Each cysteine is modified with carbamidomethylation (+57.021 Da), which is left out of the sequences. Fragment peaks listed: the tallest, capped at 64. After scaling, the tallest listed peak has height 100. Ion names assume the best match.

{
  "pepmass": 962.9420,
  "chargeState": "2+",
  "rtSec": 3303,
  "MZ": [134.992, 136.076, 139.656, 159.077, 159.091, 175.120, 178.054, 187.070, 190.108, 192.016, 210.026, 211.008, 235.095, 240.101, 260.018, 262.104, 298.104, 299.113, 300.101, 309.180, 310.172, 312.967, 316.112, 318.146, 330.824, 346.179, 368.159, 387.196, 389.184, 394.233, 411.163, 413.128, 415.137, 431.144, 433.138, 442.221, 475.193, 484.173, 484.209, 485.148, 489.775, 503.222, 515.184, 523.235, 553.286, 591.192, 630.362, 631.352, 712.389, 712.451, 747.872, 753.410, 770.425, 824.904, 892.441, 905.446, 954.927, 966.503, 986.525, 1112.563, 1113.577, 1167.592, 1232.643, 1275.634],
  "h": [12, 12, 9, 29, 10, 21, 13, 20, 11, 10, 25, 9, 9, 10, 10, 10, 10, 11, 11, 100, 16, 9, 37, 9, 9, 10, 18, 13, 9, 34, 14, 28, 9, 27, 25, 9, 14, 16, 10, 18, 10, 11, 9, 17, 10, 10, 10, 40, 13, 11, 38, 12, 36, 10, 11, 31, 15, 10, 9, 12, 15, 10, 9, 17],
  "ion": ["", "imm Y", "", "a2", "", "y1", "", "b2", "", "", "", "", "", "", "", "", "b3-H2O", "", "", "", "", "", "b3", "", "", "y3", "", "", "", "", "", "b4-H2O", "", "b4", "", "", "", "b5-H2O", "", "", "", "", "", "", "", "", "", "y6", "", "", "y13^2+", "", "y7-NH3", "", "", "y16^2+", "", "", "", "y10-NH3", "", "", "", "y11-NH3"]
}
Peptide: DAEDAMYNLDRSVVNGR, 0.90
Precursor error: -2.6 ppm; Bond coverage: 7 of 16; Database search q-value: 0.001; From protein: Uncharacterized protein (CHLRE_13g586916v5, A8HUN2); Species: Chlamydomonas reinhardtii; Observed mass: 1923.869 Da; Stretches of unproven order: A5-R11, S12-V14, N15-G16

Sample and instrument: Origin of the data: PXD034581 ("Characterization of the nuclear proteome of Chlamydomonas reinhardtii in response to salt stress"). Species of origin: Chlamydomonas reinhardtii. Sample details: strain: CC-503 cw92 mt+; material: cells; extract: nuclear proteins; medium: TAP medium; time: 24 h. The protein sample was treated with trypsin for digestion. Data were collected on maXis.